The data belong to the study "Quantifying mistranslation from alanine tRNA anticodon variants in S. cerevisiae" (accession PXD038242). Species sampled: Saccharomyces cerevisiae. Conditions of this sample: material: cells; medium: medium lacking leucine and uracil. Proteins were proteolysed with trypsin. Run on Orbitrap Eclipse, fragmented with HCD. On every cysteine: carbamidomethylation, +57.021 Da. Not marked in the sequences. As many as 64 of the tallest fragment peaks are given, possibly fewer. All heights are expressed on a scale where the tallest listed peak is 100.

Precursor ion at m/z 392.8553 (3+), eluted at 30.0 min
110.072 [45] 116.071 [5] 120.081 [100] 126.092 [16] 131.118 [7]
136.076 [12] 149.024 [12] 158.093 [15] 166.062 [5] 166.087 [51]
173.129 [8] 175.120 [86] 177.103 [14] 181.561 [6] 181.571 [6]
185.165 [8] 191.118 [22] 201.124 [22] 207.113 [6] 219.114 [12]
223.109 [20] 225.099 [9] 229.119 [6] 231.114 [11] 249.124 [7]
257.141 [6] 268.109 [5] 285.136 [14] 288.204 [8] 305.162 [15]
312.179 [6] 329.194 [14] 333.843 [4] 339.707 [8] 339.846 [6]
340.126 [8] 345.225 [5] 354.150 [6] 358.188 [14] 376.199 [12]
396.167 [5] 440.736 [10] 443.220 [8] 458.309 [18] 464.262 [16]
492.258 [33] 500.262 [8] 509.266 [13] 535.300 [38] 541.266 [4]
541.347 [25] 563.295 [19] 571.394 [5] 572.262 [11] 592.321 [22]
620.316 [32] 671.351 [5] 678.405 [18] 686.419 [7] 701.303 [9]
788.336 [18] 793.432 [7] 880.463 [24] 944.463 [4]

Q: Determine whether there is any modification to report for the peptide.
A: No modifications to list.

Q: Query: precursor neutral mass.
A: Neutral mass: 1175.544 Da; formula: (m/z − 1.00728) × 3.

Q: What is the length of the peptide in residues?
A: 9 residues long.

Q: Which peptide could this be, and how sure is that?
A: LQFSEEMHR [very high]

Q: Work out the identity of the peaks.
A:
y1: 175.120
y2: 312.179
y3: 443.220
y4: 572.262
y5: 701.303
y6: 788.336
y1-NH3: 158.093
immonium H: 110.072
immonium F: 120.081